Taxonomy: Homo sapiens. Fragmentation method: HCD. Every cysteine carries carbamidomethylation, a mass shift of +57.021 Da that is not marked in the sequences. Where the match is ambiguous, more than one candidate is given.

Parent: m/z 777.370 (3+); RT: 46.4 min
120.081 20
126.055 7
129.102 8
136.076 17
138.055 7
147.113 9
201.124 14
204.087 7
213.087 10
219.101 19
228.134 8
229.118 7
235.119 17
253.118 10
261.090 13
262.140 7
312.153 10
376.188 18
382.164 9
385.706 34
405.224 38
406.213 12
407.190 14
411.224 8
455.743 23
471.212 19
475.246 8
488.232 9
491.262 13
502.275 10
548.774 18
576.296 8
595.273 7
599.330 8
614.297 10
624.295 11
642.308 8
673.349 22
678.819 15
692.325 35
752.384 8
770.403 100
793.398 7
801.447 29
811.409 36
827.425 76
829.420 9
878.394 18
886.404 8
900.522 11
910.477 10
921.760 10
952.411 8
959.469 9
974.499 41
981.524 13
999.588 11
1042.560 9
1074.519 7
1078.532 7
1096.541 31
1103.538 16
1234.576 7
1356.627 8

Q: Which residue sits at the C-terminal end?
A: Lysine, symbol K.

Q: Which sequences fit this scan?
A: HPGLPPPDVADMEFGPPTVNDK (confidence 0.90)

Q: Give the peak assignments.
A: {"120.08": "imm(F)", "129.10": "y1-H2O", "147.11": "y1", "201.12": "TV internal", "213.09": "PD internal", "235.12": "b2", "261.09": "ME internal", "262.14": "y2", "312.15": "PDV internal", "385.71": "y7++", "405.22": "b4", "407.19": "PPPD internal", "455.74": "b9++", "475.25": "y4", "491.26": "b10++", "502.28": "b5", "548.77": "b11++", "576.30": "y5", "595.27": "PPDVAD internal", "599.33": "b6", "614.30": "b12++", "624.30": "PPTVND internal", "673.35": "y6", "678.82": "b13++", "770.40": "y7", "793.40": "b8-H2O", "811.41": "b8", "827.43": "y8", "910.48": "b9", "974.50": "y9", "981.52": "b10", "1078.53": "b11-H2O", "1096.54": "b11", "1103.54": "y10", "1234.58": "y11", "1356.63": "b13"}

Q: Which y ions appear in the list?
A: y1, y2, y4, y5, y6, y7, y8, y9, y10 and y11.

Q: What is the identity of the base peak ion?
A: That peak, m/z 770.403, is y7: the last 7 residues (PPTVNDK), charge 1+.

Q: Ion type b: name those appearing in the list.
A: b2, b4, b5, b6, b8, b9, b10, b11, b12 and b13.